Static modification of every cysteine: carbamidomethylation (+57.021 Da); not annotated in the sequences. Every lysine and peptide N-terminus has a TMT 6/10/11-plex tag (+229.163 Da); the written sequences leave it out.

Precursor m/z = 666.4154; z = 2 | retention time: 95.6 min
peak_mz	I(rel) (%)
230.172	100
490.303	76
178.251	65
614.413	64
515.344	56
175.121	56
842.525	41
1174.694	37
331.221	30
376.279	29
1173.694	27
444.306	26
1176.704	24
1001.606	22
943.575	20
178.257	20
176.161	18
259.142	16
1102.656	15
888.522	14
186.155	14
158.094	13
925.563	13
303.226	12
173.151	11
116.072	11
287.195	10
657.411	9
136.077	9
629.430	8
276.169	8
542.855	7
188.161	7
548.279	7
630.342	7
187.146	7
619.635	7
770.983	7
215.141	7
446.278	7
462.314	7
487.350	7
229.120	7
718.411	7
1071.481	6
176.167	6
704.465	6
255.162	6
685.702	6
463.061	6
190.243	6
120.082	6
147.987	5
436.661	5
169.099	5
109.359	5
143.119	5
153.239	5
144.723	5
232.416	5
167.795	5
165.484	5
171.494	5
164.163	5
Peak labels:
175.12: y1
276.17: y2
490.30: y4
718.41: y6
888.52: y8
1001.61: y9
331.22: b1
444.31: b2
515.34: b3
614.41: b4
842.53: b6
943.58: b7
158.09: y1-NH3
259.14: y2-NH3
925.56: b7-H2O
303.23: a1
487.35: a3
657.41: parent-H2O^2+
187.15: int. TI-CO
215.14: int. TI
229.12: int. ID
230.17: intact tag
Candidate peptides:
  TLAVIDTITR (99%)
Chemical formula: C56[13C]4H107N14[15N]O18 | Monoisotopic mass: 1330.8023 Da | Precursor error: +10.5 ppm | Bond coverage: 8 of 9 | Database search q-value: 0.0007 | Protein: Beta-lactamase domain protein (Dhaf_2788, B8FX93) | Position in protein: 550-559 | Species: Desulfitobacterium hafniense | Observed mass: 1330.816 Da | Cleavage: one end was not made by the enzyme | Order taken from the database: I5-D6

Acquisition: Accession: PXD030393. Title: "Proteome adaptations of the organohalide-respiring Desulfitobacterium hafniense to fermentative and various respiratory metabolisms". The origin of the sample is Desulfitobacterium hafniense DCB-2. Experimental condition: strain: DCB-2; material: cells; extract: OFF-Gel peptide fraction; fraction: 06. The digesting enzyme was trypsin. MS2 spectra: HCD, acquired on Orbitrap Fusion Lumos.